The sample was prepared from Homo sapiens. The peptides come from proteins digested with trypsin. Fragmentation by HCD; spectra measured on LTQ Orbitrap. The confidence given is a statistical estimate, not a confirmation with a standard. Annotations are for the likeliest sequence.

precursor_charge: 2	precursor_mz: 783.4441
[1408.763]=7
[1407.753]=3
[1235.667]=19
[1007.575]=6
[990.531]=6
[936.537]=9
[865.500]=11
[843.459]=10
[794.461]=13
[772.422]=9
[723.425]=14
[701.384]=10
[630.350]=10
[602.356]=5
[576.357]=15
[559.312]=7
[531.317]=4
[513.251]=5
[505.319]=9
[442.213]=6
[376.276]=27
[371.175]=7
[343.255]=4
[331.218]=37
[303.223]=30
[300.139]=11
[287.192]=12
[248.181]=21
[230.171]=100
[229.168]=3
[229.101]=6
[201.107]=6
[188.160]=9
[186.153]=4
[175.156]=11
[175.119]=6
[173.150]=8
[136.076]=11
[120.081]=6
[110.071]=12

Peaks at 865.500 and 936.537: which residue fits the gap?
The gap equals 71.037 and corresponds to alanine (A), which has a residue mass of 71.037.

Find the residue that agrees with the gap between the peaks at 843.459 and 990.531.
The spacing comes out at 147.072. That corresponds to phenylalanine (F), residue mass 147.068.

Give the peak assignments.
F immonium at 120.081, PM-CO internal at 201.107, PM internal at 229.101, cleaved tag at 230.171, PMA internal at 300.139, a1 at 303.223, b1 at 331.218, PMAA internal at 371.175, y1 at 376.276, PMAAA internal at 442.213, y2 at 505.319, PMAAAA internal at 513.251, a3 at 531.317, b3 at 559.312, y3 at 576.357, a4 at 602.356, b4 at 630.350, b5 at 701.384, y4 at 723.425, b6 at 772.422, y5 at 794.461, b7 at 843.459, y6 at 865.500, y7 at 936.537, b8 at 990.531, y8 at 1007.575, y10 at 1235.667

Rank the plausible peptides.
* [+229.1629]-TPMAAAAFAEK[+229.1629] - 99%